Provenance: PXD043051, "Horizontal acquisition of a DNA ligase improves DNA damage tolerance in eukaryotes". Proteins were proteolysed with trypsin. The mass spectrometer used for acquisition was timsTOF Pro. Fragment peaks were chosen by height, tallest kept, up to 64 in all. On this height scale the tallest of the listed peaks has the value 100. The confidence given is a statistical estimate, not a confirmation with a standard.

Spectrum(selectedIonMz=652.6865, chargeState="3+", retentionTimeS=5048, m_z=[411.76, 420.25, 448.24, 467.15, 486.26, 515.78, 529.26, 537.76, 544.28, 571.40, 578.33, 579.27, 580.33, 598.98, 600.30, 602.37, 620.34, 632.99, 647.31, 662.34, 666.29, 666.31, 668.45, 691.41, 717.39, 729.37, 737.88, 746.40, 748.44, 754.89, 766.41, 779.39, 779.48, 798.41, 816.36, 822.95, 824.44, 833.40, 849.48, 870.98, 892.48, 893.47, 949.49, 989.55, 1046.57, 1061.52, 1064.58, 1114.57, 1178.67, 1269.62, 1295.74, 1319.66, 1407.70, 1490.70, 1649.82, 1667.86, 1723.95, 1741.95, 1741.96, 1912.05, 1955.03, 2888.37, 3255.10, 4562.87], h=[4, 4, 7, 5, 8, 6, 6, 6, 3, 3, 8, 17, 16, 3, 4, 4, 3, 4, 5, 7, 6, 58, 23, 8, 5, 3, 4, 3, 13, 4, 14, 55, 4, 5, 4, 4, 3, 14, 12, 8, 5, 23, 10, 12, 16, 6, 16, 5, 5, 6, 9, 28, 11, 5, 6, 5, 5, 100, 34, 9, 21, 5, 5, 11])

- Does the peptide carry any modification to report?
  No.

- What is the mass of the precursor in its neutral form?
  Taking the proton mass 1.00728 off the m/z and then multiplying by 3 gives 1955.038 Da.

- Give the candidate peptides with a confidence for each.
  IHVLDIGTGTGLLSMMAAR
Match probability: 0.99

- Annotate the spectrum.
  448.24 -> y4, 579.27 -> y5, 666.31 -> y6, 779.39 -> y7, 892.48 -> y8, 949.49 -> y9, 578.33 -> b5, 691.41 -> b6, 748.44 -> b7, 849.48 -> b8, 1064.58 -> b11, 989.55 -> b10-18, 1046.57 -> b11-18, 580.33 -> b12-18^2